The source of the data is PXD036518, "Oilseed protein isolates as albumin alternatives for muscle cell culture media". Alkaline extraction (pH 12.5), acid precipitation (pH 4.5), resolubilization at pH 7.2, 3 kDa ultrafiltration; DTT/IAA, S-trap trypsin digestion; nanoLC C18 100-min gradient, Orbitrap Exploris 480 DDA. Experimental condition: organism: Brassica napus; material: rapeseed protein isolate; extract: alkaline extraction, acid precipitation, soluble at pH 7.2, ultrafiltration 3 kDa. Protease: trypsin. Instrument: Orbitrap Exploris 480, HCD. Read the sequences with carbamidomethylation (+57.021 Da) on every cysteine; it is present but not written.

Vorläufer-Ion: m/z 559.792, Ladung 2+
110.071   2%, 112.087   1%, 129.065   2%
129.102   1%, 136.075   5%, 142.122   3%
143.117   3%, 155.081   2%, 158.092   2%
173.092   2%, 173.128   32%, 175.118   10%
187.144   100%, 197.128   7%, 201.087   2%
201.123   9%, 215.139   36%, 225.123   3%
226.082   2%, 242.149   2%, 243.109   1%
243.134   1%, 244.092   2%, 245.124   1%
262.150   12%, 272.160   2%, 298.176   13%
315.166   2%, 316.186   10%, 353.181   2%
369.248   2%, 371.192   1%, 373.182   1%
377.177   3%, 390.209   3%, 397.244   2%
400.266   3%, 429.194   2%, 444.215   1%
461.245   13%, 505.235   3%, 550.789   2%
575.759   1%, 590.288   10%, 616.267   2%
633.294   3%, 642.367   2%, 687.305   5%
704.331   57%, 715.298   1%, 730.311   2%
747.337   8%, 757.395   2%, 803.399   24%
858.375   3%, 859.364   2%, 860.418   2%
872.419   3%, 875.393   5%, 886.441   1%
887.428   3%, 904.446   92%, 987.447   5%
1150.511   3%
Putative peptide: TITVNEAQSR (99%)
Formula: C45H79N15O18
Theoretical neutral mass: 1117.5728 Da
Explained intensity: 76%
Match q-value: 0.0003
Order taken from the database: T1-I2
Explained peaks: 175.118 (y(1)), 262.150 (y(2)), 390.209 (y(3)), 461.245 (y(4)), 590.288 (y(5)), 704.331 (y(6)), 803.399 (y(7)), 904.446 (y(8)), 215.139 (b(2)), 316.186 (b(3)), 158.092 (y(1)-NH3), 245.124 (y(2)-NH3), 373.182 (y(3)-NH3), 444.215 (y(4)-NH3), 687.305 (y(6)-NH3), 886.441 (y(8)-H2O), 887.428 (y(8)-NH3), 197.128 (b(2)-H2O), 298.176 (b(3)-H2O), 397.244 (b(4)-H2O), 187.144 (a(2)), 550.789 (p-H2O(2+)), 173.092 (internal EA-CO), 201.087 (internal EA), 226.082 (internal NE-H2O), 244.092 (internal NE), 315.166 (internal TVN), 112.087 (Imm-R-NH3)
Further peaks fit a co-eluting peptide: SIEAEYDDDQNPKR, charge 3, m/z 560.59; its peaks: 201.123 (b(2)), 400.266 (y(3)), 642.367 (y(5)), 757.395 (y(6)), 872.419 (y(7)), 987.447 (y(8)), 1150.511 (y(9))